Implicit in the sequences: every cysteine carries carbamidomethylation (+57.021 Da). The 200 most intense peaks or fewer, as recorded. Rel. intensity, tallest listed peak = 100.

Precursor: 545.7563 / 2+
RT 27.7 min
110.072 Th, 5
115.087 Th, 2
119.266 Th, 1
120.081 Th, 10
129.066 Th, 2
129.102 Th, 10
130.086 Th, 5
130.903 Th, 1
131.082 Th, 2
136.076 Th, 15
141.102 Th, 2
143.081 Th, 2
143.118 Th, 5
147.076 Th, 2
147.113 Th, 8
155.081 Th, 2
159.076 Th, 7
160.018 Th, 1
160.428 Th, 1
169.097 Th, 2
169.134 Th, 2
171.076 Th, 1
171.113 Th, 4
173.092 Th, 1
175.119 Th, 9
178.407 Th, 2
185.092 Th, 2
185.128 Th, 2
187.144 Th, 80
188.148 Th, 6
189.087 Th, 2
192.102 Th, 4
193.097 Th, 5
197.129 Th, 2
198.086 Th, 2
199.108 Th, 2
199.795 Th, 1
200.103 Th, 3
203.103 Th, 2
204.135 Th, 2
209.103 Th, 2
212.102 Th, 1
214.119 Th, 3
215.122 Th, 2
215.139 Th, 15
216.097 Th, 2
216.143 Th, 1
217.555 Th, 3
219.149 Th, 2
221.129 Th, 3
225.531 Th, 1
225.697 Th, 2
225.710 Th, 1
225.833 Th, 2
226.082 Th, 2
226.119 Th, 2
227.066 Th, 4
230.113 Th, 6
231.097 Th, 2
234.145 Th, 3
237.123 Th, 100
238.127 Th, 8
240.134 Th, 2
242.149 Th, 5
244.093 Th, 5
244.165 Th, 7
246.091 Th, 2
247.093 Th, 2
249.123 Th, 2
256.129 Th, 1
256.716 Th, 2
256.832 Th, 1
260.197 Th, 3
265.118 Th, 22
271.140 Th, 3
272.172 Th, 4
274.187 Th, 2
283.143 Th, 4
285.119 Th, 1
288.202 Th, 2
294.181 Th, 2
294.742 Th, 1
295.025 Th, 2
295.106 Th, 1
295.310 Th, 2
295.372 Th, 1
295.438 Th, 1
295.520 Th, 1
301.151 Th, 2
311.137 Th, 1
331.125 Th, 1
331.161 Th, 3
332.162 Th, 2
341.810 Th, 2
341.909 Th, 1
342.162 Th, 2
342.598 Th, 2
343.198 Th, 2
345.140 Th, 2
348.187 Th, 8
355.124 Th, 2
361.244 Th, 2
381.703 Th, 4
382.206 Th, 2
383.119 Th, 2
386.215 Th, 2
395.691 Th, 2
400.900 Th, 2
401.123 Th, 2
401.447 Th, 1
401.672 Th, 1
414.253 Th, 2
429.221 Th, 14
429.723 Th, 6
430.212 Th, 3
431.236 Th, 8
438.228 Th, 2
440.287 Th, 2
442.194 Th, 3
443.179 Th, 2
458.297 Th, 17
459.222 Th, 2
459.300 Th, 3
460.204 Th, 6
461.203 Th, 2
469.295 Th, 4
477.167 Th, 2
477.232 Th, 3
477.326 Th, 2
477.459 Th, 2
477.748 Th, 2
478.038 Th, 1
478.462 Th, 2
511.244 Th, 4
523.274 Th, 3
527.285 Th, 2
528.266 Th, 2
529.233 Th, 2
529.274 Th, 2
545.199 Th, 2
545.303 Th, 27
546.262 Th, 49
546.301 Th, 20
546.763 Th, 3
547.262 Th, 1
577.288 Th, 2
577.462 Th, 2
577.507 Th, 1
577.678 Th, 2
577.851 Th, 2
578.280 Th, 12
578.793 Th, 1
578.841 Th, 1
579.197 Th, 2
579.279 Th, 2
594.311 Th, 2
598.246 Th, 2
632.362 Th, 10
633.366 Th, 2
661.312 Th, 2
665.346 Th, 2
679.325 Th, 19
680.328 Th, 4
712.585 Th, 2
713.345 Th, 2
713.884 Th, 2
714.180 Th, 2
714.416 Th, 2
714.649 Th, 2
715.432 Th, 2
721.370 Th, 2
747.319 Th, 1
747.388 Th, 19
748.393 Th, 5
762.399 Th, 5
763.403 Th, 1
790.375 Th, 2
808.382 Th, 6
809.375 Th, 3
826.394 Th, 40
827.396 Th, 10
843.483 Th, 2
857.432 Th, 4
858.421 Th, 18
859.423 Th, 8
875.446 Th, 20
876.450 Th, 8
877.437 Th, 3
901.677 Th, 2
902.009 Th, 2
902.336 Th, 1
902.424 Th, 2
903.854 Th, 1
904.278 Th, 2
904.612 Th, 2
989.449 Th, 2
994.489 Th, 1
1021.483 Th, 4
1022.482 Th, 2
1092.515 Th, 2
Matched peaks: y1 +K = 147.113; y2 +S = 234.145; y3 +N = 348.187; y4 +E = 477.232; y5 +T = 578.280; y6 +T = 679.325; y7 +F = 826.394; y8 +Y = 989.449; b2 +TY = 265.118; y1-H2O = 129.102; y1-NH3 = 130.086; y3-NH3 = 331.161; y4-H2O = 459.222; y4-NH3 = 460.204; y4-H2O^2+ = 230.113; y6-H2O = 661.312; y7-H2O = 808.382; y7-NH3 = 809.375; a2 = 237.123; int. ENS = 331.125; int. TEN = 345.140; F immonium = 120.081; Y immonium = 136.076; a2 M+1 = 238.127; y3-NH3 M+1 = 332.162; y4-NH3 M+1 = 461.203; y6 M+1 = 680.328; y7 M+1 = 827.396
Peptide call: TYFTTENSK [high]
Calculated mass: 1089.4979 Da; Matched intensity: 32%; Neutral mass: 1089.498 Da; Peptide ends: one end was not made by the enzyme

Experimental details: The sample was taken from Phaffia rhodozyma. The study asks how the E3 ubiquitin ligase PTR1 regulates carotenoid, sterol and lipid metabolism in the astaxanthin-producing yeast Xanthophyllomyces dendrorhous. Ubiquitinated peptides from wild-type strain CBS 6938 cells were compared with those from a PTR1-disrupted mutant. Recorded for this sample: strain: CBS 6938; material: cells; time: 12 h culture; extract: K-ε-GG ubiquitin remnant peptide enrichment. Enzyme used for proteolysis: trypsin. Acquisition details: instrument Q Exactive HF-X, fragmentation HCD.